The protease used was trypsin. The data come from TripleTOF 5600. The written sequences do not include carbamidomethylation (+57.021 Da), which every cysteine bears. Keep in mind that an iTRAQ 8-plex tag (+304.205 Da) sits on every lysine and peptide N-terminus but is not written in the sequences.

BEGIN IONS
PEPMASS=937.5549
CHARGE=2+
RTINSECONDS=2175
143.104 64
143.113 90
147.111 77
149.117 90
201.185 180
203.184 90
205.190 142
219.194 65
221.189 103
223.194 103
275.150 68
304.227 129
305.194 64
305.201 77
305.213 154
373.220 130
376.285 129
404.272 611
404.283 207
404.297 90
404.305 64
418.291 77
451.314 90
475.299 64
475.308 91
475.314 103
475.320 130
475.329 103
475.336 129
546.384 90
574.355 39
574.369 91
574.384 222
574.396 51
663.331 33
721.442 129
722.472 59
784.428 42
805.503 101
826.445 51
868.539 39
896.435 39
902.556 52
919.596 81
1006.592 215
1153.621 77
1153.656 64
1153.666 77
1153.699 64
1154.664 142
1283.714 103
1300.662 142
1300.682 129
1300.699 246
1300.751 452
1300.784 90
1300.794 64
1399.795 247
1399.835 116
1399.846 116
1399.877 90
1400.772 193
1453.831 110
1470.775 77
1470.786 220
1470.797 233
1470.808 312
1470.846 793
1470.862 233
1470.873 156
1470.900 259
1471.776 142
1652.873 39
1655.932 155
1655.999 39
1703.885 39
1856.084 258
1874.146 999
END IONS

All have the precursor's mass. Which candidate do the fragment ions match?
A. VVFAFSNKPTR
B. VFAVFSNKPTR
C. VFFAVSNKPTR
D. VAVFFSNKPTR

Option D. b and y ions with a match: 7 for A, 7 for B, 5 for C and 11 for D.

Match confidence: 98%
Peak identities:
305.213  cleaved tag
373.220  y3
376.285  a1
404.283  b1
475.320  b2
546.384  a3
574.384  b3
721.442  b4
868.539  b5
1006.592  y6
1153.666  y7
1283.714  y8-NH3
1300.751  y8
1399.795  y9
1453.831  y10-NH3
1470.846  y10